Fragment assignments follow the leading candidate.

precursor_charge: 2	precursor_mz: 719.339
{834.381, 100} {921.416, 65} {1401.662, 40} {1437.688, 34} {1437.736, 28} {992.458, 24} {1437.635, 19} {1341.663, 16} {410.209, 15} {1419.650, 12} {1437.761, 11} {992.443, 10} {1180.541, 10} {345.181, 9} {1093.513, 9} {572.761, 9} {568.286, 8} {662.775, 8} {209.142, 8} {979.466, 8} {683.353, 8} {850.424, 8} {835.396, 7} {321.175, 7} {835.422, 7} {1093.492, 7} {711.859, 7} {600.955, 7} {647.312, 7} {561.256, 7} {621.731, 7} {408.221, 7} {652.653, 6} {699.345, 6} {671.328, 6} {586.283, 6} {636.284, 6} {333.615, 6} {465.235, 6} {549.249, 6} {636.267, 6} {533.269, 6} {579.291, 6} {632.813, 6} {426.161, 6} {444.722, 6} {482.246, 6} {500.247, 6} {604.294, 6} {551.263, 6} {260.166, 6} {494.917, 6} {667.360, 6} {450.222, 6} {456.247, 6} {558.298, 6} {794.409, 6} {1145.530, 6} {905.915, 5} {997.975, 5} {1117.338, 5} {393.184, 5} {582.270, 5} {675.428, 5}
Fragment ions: y3 at 321.18; b4 at 345.18; y4 at 450.22; b7-18 at 586.28; b7 at 604.29; y6 at 636.28; y13(2+) at 647.31; y8 at 834.38; y9 at 921.42; y10 at 992.46; y11 at 1093.49; y12 at 1180.54
Suggested sequence: GSLSTASPTDAESSK [very strong]
Molecular formula: C57H96N16O27
Share of listed intensity explained: 36%
Bonds covered: 9 of 14
From protein: Serine endopeptidase (D1632_07805, A0A3M7LDB4)
Position in protein: 31-45
Taxon: Chryseobacterium nematophagum
Cleavage: one end was not made by the enzyme
Order taken from the database: G1-S2, P8-T9, D10-A11, S13-K15

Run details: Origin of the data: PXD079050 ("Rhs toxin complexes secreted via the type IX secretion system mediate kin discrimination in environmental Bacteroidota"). In terms of species, the sample is from Chryseobacterium nematophagum. Protease: trypsin. Recorded on timsTOF HT.